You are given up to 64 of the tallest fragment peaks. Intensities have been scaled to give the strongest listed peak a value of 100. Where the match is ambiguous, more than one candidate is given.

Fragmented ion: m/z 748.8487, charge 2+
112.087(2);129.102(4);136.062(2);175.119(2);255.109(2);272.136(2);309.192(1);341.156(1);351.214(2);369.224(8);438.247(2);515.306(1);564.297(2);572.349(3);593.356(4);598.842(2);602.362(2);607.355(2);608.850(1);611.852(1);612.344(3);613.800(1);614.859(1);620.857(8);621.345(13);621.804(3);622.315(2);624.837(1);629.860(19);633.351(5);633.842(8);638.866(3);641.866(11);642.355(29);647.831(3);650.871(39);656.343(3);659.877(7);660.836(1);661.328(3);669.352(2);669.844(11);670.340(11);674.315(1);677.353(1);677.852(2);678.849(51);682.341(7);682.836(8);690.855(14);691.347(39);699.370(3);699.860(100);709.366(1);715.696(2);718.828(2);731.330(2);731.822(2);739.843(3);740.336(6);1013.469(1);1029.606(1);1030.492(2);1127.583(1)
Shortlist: {"DRS(ph)PLRRS(ph)PPR": 0.99}
Modifications: phosphorylation on S3 and phosphorylation on S8
Chemical formula: C55H99N23O22P2
Error: +1.2 ppm
Share of listed intensity explained: 46%
Bond coverage: 4 of 10
Protein: RNA-binding protein 14 (RBM14, Q96PK6)
Organism: Homo sapiens
Order taken from the database: S3-S8
Peak labels: immonium R-17 (112.087), y1 (175.119), b2-17 (255.109), b2 (272.136), b3-98 (341.156), y3-18 (351.214), y3 (369.224), y4-98 (438.247), b9-98^2 (564.297), y10-98^2 (642.355), y5-18 (674.315), y10-18^2 (682.341), y10-17^2 (682.836), y10^2 (691.347), p-98^2 (699.860), p-18^2 (739.843), p-17^2 (740.336), b8-98 (1030.492), b9-98 (1127.583)

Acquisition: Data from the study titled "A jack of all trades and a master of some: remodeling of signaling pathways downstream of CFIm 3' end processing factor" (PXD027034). The sample analysed here came from Homo sapiens. Sample conditions: material: cultured cells (cell line). The spectra were recorded on Q Exactive HF.